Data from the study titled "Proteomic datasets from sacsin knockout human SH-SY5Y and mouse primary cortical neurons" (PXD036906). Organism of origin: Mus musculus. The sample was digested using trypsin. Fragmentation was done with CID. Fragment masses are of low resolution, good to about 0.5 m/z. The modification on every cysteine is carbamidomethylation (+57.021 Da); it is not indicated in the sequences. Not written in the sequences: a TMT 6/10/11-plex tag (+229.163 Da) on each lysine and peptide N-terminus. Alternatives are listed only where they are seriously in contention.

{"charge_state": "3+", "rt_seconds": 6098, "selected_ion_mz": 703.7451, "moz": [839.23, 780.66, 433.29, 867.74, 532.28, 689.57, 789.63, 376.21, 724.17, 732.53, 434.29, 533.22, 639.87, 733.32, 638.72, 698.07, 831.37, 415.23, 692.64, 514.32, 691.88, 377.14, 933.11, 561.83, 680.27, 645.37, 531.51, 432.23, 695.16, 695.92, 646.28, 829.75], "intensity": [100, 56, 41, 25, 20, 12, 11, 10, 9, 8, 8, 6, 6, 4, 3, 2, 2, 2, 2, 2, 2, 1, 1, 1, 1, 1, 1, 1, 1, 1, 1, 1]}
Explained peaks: y1 = 376.21; y2 = 433.29; y3 = 532.28; b10^2 = 639.87; b13^2 = 789.63; b14^2 = 839.23; b15^2 = 867.74; b12-H2O^2 = 724.17; b13-H2O^2 = 780.66; y12^2 or b11^2 = 689.57; y5 or b4 = 732.53; prec-H2O^3 = 698.07; y1+i = 377.14; y2+i = 434.29; y3+i = 533.22
Call: LFEIDSTSGVVSLVGK - 90%
Modified residues: only the fixed ones; Molecular formula: C90[13C]8H163N19[15N]2O29; Calculated monoisotopic mass: 2108.2135 Da; Mass error: +0.0 ppm; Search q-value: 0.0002; Protein's organism: Mus musculus; Residues whose order the peaks leave open: L1-V10, V11-L13